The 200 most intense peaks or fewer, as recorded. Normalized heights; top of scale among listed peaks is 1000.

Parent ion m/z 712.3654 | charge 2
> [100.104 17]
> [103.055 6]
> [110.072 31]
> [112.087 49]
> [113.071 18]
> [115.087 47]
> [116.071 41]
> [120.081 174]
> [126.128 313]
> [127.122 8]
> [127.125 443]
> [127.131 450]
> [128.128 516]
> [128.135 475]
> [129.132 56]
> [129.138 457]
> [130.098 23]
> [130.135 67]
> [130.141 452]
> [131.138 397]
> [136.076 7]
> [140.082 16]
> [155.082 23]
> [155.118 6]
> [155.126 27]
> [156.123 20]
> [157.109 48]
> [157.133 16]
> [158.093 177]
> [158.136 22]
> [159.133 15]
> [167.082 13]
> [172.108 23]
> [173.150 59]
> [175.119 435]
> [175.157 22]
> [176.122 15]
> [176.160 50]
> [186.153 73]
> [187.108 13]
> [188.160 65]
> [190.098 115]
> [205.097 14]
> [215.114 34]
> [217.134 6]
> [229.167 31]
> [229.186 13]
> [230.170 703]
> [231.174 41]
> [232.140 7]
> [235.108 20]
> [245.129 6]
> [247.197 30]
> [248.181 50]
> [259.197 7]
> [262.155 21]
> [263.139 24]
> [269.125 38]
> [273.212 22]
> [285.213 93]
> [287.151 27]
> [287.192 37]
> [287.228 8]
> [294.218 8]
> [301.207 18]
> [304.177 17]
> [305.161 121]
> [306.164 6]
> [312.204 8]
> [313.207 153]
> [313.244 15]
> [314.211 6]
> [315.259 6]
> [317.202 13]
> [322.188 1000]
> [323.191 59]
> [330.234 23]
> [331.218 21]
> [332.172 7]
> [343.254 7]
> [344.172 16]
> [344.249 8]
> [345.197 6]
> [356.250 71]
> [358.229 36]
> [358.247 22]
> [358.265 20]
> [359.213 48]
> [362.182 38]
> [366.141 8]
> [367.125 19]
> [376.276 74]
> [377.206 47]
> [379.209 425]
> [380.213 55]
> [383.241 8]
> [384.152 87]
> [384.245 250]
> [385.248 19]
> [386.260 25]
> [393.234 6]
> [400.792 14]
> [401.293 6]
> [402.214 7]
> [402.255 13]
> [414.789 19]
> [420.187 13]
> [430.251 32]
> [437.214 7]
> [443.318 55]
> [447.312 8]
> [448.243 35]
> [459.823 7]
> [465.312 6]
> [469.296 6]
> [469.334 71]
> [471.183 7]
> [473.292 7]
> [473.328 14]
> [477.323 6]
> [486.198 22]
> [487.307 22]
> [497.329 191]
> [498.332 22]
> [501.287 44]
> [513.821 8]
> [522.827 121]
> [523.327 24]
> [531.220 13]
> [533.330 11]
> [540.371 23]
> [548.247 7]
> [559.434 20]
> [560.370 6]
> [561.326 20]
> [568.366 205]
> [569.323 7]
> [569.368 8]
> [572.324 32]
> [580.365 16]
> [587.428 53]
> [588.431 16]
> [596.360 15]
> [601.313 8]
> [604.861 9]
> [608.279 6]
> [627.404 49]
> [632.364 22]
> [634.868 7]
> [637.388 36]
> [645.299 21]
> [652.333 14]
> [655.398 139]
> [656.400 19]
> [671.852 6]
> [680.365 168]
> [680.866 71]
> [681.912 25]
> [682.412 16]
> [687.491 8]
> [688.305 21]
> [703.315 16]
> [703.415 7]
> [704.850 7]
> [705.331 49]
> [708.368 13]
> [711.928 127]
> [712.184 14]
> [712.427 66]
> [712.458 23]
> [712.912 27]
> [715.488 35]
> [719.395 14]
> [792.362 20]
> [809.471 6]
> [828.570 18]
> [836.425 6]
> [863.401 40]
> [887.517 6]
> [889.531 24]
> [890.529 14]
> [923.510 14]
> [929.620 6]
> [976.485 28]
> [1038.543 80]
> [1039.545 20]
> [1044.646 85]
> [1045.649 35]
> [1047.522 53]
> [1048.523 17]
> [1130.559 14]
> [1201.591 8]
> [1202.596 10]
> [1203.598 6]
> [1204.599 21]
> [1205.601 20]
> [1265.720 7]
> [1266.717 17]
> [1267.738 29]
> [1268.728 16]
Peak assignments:
y(1) 175.119
y(2) 322.188
y(3) 437.214
y(5) 608.279
y(6) 705.331
y(7) 792.362
y(8) 863.401
y(9) 976.485
y(10) 1047.522
b(1) 377.206
b(2) 448.243
b(3) 561.326
b(4) 632.364
b(5) 719.395
y(1)-H2O 157.109
y(1)-NH3 158.093
y(2)-H2O 304.177
y(2)-NH3 305.161
y(3)-NH3 420.187
y(6)-NH3 688.305
b(2)-CH4SO 384.245
b(3)-CH4SO 497.329
b(4)-CH4SO 568.366
b(5)-CH4SO 655.398
b(7)-CH4SO 809.471
b(8)-CH4SO 923.510
b(9)-CH4SO 1038.543
a(3) 533.330
parent-CH4SO++ 680.365
internal PGN 269.125
internal PGND 384.152
internal PGNDF 531.220
immonium R-NH3 112.087
immonium F 120.081
cleaved tag 230.170
tag reporter 126.128
tag reporter 127.122
tag reporter 127.125
tag reporter 127.131
tag reporter 128.128
tag reporter 128.135
tag reporter 129.132
tag reporter 129.138
tag reporter 130.135
tag reporter 130.141
tag reporter 131.138
y(1) isotope 176.122
cleaved tag isotope 231.174
y(2)-NH3 isotope 306.164
y(2) isotope 323.191
b(2)-CH4SO isotope 385.248
b(3)-CH4SO isotope 498.332
b(4)-CH4SO isotope 569.368
b(5)-CH4SO isotope 656.400
parent-CH4SO++ isotope 680.866
b(9)-CH4SO isotope 1039.545
y(10) isotope 1048.523
Candidate sequences:
- [TMT6plex]-M[Oxidation]AIASPGNDFR	99%
PTMs: a TMT 6/10/11-plex tag on the N-terminus and oxidation on M1
Molecular formula: C58[13C]4H99N16[15N]O19S
Calculated mass: 1422.7128 Da
Error: +2.4 ppm
Intensity explained: 67%
Measured neutral mass: 1422.716 Da
Residues whose order the peaks leave open: G7-N8

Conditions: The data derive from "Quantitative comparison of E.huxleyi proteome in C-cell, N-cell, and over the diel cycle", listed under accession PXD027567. Species: Emiliania huxleyi. The sample was digested using trypsin. Which instrument and fragmentation? Q Exactive HF and HCD.